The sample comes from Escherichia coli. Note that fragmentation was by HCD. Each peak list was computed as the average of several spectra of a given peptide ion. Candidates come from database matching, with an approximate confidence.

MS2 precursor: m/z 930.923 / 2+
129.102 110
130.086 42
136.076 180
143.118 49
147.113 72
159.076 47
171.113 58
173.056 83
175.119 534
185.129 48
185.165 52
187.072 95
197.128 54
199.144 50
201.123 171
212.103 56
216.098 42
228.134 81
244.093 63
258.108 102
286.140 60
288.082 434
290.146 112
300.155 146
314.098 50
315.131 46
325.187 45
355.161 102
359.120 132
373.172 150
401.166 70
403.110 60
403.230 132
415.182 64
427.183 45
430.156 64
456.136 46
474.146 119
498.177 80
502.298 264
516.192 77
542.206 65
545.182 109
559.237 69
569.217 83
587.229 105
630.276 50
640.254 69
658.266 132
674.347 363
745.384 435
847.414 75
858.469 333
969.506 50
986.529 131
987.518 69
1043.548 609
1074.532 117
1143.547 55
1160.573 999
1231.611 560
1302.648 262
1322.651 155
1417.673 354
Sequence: GDDIDAAC(cam)GQLAGDVIDR
ID confidence: 99%
Calculated monoisotopic mass: 1859.8320 Da
Share of listed intensity explained: 52%
Bond coverage: 15 of 17
Species: Escherichia coli
Marked peaks:
129.102 110 ?
130.086 42 ?
136.076 180 ?
143.118 49 ?
147.113 72 ?
159.076 47 internal DA-CO
171.113 58 ?
173.056 83 b2
175.119 534 y1
185.129 48 internal LA
185.165 52 ?
187.072 95 internal DA
197.128 54 ?
199.144 50 ?
201.123 171 ?
212.103 56 ?
216.098 42 ?
228.134 81 ?
244.093 63 internal AGD
258.108 102 internal DAA
286.140 60 ?
288.082 434 b3
290.146 112 y2
300.155 146 internal IDA
314.098 50 ?
315.131 46 ?
325.187 45 ?
355.161 102 ?
359.120 132 ?
373.172 150 a4
401.166 70 b4
403.110 60 ?
403.230 132 y3
415.182 64 internal DIDA
427.183 45 ?
430.156 64 ?
456.136 46 ?
474.146 119 ?
498.177 80 ?
502.298 264 y4
516.192 77 b5
542.206 65 ?
545.182 109 ?
559.237 69 a6
569.217 83 b6-H2O
587.229 105 b6
630.276 50 a7
640.254 69 b7-H2O
658.266 132 b7
674.347 363 y6
745.384 435 y7
847.414 75 ?
858.469 333 y8
969.506 50 y9-NH3
986.529 131 y9
987.518 69 y9+i
1043.548 609 y10
1074.532 117 ?
1143.547 55 ?
1160.573 999 ?
1231.611 560 ?
1302.648 262 ?
1322.651 155 ?
1417.673 354 ?